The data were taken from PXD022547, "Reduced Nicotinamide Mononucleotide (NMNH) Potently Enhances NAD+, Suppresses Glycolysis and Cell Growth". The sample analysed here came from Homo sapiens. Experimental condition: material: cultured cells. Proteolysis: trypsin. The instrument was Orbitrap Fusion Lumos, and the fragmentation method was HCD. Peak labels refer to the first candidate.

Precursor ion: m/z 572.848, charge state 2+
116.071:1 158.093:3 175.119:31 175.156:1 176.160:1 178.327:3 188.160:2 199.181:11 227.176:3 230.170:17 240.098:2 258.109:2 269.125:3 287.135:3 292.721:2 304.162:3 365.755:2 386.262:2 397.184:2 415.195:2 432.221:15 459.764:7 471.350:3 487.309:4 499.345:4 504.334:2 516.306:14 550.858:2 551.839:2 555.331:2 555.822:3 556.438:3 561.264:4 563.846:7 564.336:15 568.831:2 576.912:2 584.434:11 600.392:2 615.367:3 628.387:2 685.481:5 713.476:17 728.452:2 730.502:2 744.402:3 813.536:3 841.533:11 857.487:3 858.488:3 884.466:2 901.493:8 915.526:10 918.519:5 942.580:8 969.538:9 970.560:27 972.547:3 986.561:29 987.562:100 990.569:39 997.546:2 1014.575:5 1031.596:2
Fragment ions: y1-NH3 158.093 | y1 175.119 | a2 199.181 | b2 227.176 | intact tag 230.170 | internal EQ-H2O 240.098 | internal EQ 258.109 | y2-NH3 287.135 | y2 304.162 | y3-NH3 415.195 | y3 432.221 | y5++ 459.764 | internal LK[TMT6plex] 471.350 | internal K[TMT6plex]E 487.309 | y6++ 516.306 | a3 556.438 | y4 561.264 | precursor-H2O++ 563.846 | precursor-NH3++ 564.336 | b3 584.434 | internal LK[TMT6plex]E 600.392 | internal K[TMT6plex]EQ 615.367 | a4 685.481 | b4 713.476 | internal LK[TMT6plex]EQ 728.452 | a5 813.536 | b5 841.533 | y5-NH3 901.493 | y5 918.519 | y6-NH3 1014.575
Suggested sequence: ILK[TMT6plex]EQER - confident, 98%
Elemental formula: C47[13C]4H90N13[15N]O15
Bond coverage: 6 of 6
Residues whose order the peaks leave open: none